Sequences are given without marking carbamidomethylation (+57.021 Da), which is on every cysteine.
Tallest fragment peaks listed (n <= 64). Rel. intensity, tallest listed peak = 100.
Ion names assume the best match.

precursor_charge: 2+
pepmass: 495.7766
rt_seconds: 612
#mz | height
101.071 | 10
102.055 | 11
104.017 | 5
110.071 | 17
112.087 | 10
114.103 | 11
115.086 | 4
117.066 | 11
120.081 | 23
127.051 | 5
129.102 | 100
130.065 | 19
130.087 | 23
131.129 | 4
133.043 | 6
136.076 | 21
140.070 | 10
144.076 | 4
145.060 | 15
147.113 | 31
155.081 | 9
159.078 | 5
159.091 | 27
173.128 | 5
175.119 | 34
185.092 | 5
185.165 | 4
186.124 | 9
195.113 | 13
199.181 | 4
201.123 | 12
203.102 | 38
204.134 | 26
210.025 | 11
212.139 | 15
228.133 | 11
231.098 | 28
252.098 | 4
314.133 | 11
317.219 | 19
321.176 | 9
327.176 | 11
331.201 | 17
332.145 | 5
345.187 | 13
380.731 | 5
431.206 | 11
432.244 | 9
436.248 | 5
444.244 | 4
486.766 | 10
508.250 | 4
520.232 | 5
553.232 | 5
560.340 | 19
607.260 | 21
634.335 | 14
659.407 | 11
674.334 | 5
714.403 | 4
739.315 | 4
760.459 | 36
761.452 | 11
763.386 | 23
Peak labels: y1 +K 147.113, y2 +G 204.134, y3 +L 317.219, y4 +D 432.244, y5 +K 560.340, y6 +V 659.407, y7 +T 760.459, y7²⁺ 380.731, b2 +TE 231.098, b3 +T 332.145, b6 +VKD 674.334, y1-H2O 129.102, y1-NH3 130.087, y2-H2O 186.124, y8-H2O²⁺ 436.248, b3-H2O 314.133, a2 203.102, precursor-H2O²⁺ 486.766, internal-TVKD 444.244, E immonium 102.055
Call: TETVKDLGK (prob. 0.99)
Chemical formula: C42H75N11O16
Calculated mass: 989.5393 Da
Bond coverage: 7 of 8
From protein: Dynein axonemal heavy chain 2 (DNAH2, Q9P225)
Species: Homo sapiens
Stretches of unproven order: T1-E2

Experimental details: The sample material stems from Homo sapiens. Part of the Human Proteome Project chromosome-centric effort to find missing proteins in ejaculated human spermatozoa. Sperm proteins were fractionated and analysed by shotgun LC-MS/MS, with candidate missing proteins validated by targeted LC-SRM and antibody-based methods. Experimental condition: material: ejaculated spermatozoa. Digestion of the proteins employed trypsin. Frag. method: HCD.